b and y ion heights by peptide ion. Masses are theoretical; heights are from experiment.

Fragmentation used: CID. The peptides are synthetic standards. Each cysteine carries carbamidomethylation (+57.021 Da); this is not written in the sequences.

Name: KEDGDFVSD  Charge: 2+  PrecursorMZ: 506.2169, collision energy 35
221.077 : 43% y2
320.145 : 5% y3
373.172 : 2% b3
396.182 : 4% b7^2
439.698 : 24% b8^2
467.214 : 6% y4
545.220 : 8% b5
639.262 : 1% y6
692.289 : 12% b6
754.289 : 2% y7
791.357 : 100% b7
878.389 : 27% b8

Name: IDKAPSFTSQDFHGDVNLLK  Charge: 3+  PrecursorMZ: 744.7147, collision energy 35
357.213 : 3% b3
428.250 : 13% b4
448.253 : 2% y8^2
521.788 : 5% y9^2
586.392 : 3% y5
669.322 : 27% b12^2
686.846 : 4% y12^2
701.419 : 1% y6
737.852 : 3% b13^2
758.441 : 4% y7
759.404 : 2% b7
810.904 : 2% y14^2
823.876 : 2% b15^2
854.420 : 3% y15^2
895.500 : 6% y8
902.947 : 100% y16^2
930.432 : 3% b17^2
938.465 : 39% y17^2
986.974 : 4% b18^2
1002.513 : 4% y18^2
1042.568 : 1% y9
1043.516 : 5% b19^2
1060.026 : 2% y19^2
1190.569 : 2% b11

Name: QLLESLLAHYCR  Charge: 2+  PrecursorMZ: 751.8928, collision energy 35
242.150 : 3% b2
335.150 : 9% y2
355.234 : 8% b3
410.200 : 3% y6^2
466.742 : 10% y7^2
484.277 : 9% b4
498.213 : 38% y3
503.290 : 3% b9^2
510.258 : 9% y8^2
571.309 : 4% b5
574.779 : 4% y9^2
584.822 : 4% b10^2
631.322 : 35% y10^2
635.272 : 76% y4
664.837 : 8% b11^2
684.393 : 14% b6
687.864 : 24% y11^2
706.309 : 100% y5
797.477 : 8% b7
819.393 : 36% y6
868.514 : 8% b8
932.477 : 15% y7
1005.573 : 18% b9
1019.509 : 29% y8
1148.552 : 21% y9
1168.636 : 6% b10
1261.636 : 19% y10
1328.667 : 8% b11
1374.720 : 6% y11

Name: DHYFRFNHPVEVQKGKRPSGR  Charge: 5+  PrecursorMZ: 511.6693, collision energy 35
175.119 : 2% y1
240.447 : 2% b5^3
253.093 : 13% b2
295.851 : 2% y8^3
350.714 : 1% y6^2
360.167 : 6% b5^2
371.560 : 26% y10^3
379.225 : 20% y7^2
414.574 : 3% y11^3
416.225 : 7% y4
433.701 : 6% b6^2
438.544 : 4% b10^3
443.272 : 17% y8^2
447.597 : 3% y12^3
479.948 : 100% y13^3
481.558 : 13% b11^3
490.722 : 12% b7^2
525.634 : 2% y14^3
556.836 : 15% y10^2
559.252 : 12% b8^2
563.225 : 2% b4
572.326 : 13% y5
599.966 : 39% b14^3
607.778 : 6% b9^2
612.671 : 12% y16^3
618.973 : 2% b15^3
621.357 : 64% y11^2
657.312 : 3% b10^2
661.671 : 1% b16^3
664.705 : 2% y17^3
670.891 : 7% y12^2
700.421 : 1% y6
713.728 : 8% y18^3
719.326 : 9% b5
721.834 : 18% b11^2
771.368 : 4% b12^2
835.397 : 2% b13^2
866.394 : 2% b6
885.538 : 3% y8
980.437 : 2% b7
1117.496 : 1% b8

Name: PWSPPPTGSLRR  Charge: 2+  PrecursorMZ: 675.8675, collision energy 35
331.220 : 68% y2
371.171 : 11% b3
442.259 : 16% y8^2
444.304 : 21% y3
468.224 : 5% b4
490.785 : 100% y9^2
534.301 : 37% y10^2
565.277 : 16% b5
588.358 : 32% y5
588.812 : 63% b11^2
627.341 : 53% y11^2
662.330 : 21% b6
689.405 : 47% y6
763.377 : 11% b7
786.458 : 53% y7
820.399 : 5% b8
883.511 : 21% y8
907.431 : 11% b9
980.564 : 42% y9
1067.596 : 11% y10
1176.616 : 16% b11
1253.675 : 16% y11

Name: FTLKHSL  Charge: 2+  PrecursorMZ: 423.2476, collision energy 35
132.102 : 9% y1
219.134 : 38% y2
242.648 : 3% y4^2
249.123 : 44% b2
299.190 : 11% y5^2
314.184 : 7% b5^2
349.713 : 35% y6^2
356.193 : 21% y3
357.700 : 77% b6^2
362.207 : 1% b3
484.288 : 20% y4
490.302 : 5% b4
597.372 : 100% y5
627.361 : 14% b5
698.420 : 17% y6
714.393 : 14% b6

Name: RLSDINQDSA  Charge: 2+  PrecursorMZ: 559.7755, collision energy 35
177.087 : 7% y2
270.192 : 3% b2
292.114 : 5% y3
357.224 : 3% b3
414.222 : 2% b7^2
420.173 : 6% y4
471.736 : 9% b8^2
472.251 : 10% b4
515.252 : 100% b9^2
534.215 : 25% y5
585.336 : 34% b5
647.299 : 2% y6
699.378 : 12% b6
762.326 : 2% y7
827.437 : 23% b7
849.358 : 2% y8
942.464 : 24% b8